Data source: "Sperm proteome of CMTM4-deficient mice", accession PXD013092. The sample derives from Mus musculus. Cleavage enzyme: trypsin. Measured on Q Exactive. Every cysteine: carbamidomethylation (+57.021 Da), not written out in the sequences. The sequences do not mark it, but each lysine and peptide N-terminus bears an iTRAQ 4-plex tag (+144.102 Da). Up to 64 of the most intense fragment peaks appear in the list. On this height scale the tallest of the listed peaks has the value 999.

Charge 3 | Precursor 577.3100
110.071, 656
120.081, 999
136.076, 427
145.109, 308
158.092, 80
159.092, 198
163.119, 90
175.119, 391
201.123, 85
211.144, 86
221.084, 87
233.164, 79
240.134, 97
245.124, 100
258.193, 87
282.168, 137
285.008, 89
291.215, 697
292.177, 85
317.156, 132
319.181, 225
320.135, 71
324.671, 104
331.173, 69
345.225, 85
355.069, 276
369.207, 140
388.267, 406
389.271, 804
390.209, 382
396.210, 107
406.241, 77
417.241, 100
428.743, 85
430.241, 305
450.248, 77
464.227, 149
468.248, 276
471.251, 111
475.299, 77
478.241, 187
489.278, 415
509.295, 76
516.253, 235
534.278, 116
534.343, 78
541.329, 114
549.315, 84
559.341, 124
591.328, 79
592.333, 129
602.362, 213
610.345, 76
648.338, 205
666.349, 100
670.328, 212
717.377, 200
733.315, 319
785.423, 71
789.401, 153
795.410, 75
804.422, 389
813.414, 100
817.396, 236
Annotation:
  175.119 y1
  390.209 y4
  489.278 y5
  602.362 y6
  804.422 y8
  282.168 b1
  468.248 b2
  666.349 b4
  813.414 b5
  158.092 y1-NH3
  245.124 y2-NH3
  450.248 y9-H2O 2+
  648.338 b4-H2O
  324.671 b4-H2O 2+
  795.410 b5-H2O
  785.423 a5
  110.071 imm H
  120.081 imm F
  159.092 imm W
  145.109 intact tag
Best match: HWPTFISDIVGASR
Probability: 99%
Other possibilities: n/a
Theoretical neutral mass: 1728.9069 Da | Bonds covered: 9 of 13 | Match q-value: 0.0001 | Observed mass: 1728.908 Da | Order taken from the database: P3-T4, S7-D8, G11-S13